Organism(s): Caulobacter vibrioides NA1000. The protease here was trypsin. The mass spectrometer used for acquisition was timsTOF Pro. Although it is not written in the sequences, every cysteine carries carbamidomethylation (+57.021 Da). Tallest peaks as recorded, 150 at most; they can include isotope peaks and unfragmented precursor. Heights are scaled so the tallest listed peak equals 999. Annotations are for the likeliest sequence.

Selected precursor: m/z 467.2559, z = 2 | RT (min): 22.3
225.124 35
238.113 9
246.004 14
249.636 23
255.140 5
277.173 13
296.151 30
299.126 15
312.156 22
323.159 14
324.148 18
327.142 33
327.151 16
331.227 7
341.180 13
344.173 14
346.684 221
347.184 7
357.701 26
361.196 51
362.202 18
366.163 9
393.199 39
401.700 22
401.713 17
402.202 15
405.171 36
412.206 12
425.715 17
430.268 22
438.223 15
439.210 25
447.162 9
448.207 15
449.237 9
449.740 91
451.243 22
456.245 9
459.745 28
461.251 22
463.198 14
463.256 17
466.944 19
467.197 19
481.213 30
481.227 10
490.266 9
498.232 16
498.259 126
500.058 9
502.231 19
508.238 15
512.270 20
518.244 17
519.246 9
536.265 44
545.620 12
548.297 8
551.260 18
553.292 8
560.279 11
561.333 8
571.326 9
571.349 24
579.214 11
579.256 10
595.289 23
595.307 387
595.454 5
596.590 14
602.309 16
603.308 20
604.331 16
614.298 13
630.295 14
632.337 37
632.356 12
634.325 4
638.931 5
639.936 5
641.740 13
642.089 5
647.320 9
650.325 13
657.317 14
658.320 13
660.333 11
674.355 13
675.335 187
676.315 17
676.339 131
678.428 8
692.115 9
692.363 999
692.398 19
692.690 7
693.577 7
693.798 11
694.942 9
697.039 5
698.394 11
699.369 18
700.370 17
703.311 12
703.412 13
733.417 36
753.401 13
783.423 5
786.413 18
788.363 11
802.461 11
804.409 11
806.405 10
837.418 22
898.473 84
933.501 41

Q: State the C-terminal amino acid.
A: Arginine, written R.

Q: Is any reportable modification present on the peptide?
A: No, there is none to report.

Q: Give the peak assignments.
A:
361.196 → y2
498.259 → y3
595.307 → y4
692.363 → y5
346.684 → y5^2+
344.173 → y2-NH3
481.227 → y3-NH3
675.335 → y5-NH3
225.124 → b2-NH3
933.501 → p
296.151 → HW-CO internal
324.148 → HW internal
347.184 → y5^2+ isotope
362.202 → y2 isotope
676.339 → y5-NH3 isotope

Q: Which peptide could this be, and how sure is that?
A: LQPPHWR (prob. 0.95)